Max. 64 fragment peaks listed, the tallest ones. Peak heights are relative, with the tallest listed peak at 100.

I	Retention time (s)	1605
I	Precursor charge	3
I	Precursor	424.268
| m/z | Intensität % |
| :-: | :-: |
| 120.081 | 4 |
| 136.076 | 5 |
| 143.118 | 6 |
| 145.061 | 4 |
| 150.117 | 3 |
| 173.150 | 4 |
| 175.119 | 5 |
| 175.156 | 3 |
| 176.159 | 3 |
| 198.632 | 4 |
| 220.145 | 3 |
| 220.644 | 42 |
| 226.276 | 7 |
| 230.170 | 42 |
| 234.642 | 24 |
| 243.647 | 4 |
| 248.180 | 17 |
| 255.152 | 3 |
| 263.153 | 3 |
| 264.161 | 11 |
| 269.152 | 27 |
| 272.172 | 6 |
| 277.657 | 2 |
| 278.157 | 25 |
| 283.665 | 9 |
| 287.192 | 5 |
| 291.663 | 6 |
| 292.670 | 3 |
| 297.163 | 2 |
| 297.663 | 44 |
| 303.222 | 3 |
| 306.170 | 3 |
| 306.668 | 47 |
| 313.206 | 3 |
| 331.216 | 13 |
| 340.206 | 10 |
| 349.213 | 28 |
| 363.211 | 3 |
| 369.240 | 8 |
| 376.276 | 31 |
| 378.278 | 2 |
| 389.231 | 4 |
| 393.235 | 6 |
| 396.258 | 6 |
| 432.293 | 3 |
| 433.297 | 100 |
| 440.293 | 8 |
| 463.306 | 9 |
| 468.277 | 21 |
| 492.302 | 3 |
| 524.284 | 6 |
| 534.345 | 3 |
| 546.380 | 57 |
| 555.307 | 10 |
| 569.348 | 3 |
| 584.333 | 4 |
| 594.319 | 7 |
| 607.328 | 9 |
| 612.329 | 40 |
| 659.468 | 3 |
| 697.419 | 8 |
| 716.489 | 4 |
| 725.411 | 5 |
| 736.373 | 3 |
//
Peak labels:
- 376.276: y1
- 433.297: y2
- 546.380: y3
- 659.468: y4
- 716.489: y5
- 331.216: b1
- 468.277: b2
- 234.642: b2++
- 555.307: b3
- 278.157: b3++
- 612.329: b4
- 306.668: b4++
- 725.411: b5
- 363.211: b5++
- 269.152: b3-H2O++
- 594.319: b4-H2O
- 297.663: b4-H2O++
- 303.222: a1
- 584.333: a4
- 697.419: a5
- 145.061: int. SG
- 230.170: intact tag
Proposed sequence: [+229.1629]-THSGILGK[+229.1629]
P(correct): 99%
Next best: none found
Elemental formula: C51[13C]8H101N13[15N]2O15
Matched intensity: 65%
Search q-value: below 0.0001
Protein match: E3 ubiquitin-protein ligase MYCBP2 (MYCBP2, O75592)
Protein positions: 2203-2210
Species: Homo sapiens
Observed mass: 1269.782 Da
Order not fixed by the main ion series: none

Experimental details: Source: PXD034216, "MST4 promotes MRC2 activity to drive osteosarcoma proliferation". Source organism: Homo sapiens. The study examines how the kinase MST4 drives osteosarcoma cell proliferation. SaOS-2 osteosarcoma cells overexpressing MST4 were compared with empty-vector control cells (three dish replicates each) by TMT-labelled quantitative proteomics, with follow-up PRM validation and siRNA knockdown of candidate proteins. Conditions of this sample: strain: SaOS-2; material: osteosarcoma cells; tmt mix: MST4 overexpression and empty vector control, three replicates each. Enzyme: trypsin. Mass spectrometer: Orbitrap Fusion. Fragmentation method: HCD.